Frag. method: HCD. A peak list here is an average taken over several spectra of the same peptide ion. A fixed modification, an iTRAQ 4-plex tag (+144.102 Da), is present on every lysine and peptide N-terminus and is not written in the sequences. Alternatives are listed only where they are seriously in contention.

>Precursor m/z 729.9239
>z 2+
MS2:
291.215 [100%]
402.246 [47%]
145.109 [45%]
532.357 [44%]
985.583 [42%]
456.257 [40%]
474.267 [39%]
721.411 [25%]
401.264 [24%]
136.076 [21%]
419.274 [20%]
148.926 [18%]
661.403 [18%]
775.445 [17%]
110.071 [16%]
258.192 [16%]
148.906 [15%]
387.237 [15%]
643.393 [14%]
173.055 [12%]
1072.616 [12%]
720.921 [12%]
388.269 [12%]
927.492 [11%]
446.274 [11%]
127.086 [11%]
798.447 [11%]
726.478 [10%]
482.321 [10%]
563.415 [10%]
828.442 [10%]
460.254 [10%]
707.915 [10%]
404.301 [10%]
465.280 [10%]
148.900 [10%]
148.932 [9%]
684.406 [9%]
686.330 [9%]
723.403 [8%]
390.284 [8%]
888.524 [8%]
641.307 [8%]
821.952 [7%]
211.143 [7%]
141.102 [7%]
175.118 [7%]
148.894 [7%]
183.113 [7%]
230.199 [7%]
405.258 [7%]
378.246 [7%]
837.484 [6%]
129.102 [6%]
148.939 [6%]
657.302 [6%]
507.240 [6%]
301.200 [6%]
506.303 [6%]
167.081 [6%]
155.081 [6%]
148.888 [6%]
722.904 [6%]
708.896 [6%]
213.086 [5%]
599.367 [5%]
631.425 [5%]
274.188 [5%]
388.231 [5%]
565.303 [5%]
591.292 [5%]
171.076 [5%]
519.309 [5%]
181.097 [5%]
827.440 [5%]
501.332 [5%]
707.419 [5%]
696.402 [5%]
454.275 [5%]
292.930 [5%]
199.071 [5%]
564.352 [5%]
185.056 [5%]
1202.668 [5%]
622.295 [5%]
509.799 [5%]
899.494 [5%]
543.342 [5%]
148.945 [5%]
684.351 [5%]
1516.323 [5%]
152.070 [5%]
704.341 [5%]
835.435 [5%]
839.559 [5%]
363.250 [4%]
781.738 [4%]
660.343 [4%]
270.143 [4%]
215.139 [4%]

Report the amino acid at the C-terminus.
The residue is lysine (K).

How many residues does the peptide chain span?
It has 10 residues.

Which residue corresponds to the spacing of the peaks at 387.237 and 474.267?
Gap 87.030: serine (S), residue mass 87.032.

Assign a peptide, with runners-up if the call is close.
- LESPLNEIQK, 0.99

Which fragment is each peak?
m/z 291.215: y1
m/z 419.274: y2
m/z 532.357: y3
m/z 661.403: y4
m/z 775.445: y5
m/z 388.231: y5^2
m/z 888.524: y6
m/z 985.583: y7
m/z 1072.616: y8
m/z 258.192: b1
m/z 387.237: b2
m/z 474.267: b3
m/z 684.406: b5
m/z 798.447: b6
m/z 927.492: b7
m/z 274.188: y1-NH3
m/z 401.264: y2-H2O
m/z 402.246: y2-NH3
m/z 643.393: y4-H2O
m/z 456.257: b3-H2O
m/z 230.199: a1
m/z 446.274: a3
m/z 899.494: a7
m/z 720.921: p-H2O^2
m/z 721.411: p-NH3^2
m/z 211.143: internal-PL
m/z 145.109: whole tag

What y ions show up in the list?
y1, y2, y3, y4, y5, y6, y7 and y8.

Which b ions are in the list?
b1, b2, b3, b5, b6 and b7.

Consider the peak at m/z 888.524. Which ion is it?
m/z 888.524 = y6; the last 6 residues (LNEIQK), charge 1+.